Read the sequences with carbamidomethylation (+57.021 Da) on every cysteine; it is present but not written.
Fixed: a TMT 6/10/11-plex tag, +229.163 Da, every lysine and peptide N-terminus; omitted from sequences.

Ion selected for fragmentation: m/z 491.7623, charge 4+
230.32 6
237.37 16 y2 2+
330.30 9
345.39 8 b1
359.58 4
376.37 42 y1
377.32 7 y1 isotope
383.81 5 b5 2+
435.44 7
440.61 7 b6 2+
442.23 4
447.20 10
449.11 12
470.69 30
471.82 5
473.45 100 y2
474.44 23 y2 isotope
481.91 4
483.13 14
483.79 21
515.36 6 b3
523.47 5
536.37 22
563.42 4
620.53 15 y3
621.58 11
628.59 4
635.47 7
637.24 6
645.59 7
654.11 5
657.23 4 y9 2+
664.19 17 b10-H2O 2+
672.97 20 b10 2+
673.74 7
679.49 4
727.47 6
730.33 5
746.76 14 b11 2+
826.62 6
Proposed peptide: DGIHNLENIAFPK and a calcium ion in place of two protons (+37.947 Da), position not fixed by the fragments
Posterior probability: 0.90
Competing matches: none
From protein: Proteasome subunit beta type-2 (Psmb2, Q9R1P3)
Location: 186-198
Organism: Mus musculus
Neutral mass: 1963.020 Da

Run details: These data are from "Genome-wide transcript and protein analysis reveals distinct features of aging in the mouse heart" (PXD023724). Sample organism: Mus musculus. Experimental condition: strain: Diversity Outbred; material: heart; mixed in run: 10 mice of ages 6, 12 and 18 months, both sexes. The protease used was trypsin. Spectra were acquired by CID fragmentation; the instrument was Orbitrap Fusion. Fragment masses are of low resolution, good to about 0.5 m/z.